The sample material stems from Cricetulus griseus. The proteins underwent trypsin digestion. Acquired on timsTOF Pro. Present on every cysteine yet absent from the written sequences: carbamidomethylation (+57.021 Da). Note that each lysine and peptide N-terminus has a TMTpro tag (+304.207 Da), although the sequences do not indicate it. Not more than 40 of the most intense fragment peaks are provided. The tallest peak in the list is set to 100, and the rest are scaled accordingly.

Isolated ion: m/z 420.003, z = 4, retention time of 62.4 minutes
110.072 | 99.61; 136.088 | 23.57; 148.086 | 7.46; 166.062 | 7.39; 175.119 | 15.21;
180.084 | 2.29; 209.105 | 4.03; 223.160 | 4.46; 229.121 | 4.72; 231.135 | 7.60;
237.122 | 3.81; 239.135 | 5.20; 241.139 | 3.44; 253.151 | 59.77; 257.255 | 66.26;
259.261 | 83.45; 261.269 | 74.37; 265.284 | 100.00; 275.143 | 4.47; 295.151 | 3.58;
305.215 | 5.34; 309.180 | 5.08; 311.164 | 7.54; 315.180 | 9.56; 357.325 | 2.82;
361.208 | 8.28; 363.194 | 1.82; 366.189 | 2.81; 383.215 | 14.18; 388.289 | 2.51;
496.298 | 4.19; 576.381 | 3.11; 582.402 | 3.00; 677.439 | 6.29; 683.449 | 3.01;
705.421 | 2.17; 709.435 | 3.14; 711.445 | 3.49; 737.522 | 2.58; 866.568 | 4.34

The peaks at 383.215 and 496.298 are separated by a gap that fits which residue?
The two peaks differ by 113.083; this matches leucine or isoleucine (L/I), residue mass 113.084.

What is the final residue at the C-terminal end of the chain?
Arginine (R)

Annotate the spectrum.
175.12: y1
383.22: y3
496.30: y4
737.52: b1
866.57: b2
295.15: y2-NH3
366.19: y3-NH3
110.07: immonium H
305.22: tag ion

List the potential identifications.
KELSDIAHR
Posterior probability: 99%

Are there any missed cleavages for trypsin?
Yes; the enzyme missed 1, after K1.

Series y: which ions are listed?
y1, y3 and y4.

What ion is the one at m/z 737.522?
m/z 737.522 is assigned as b1, that is, the first residue (K), charge 1+.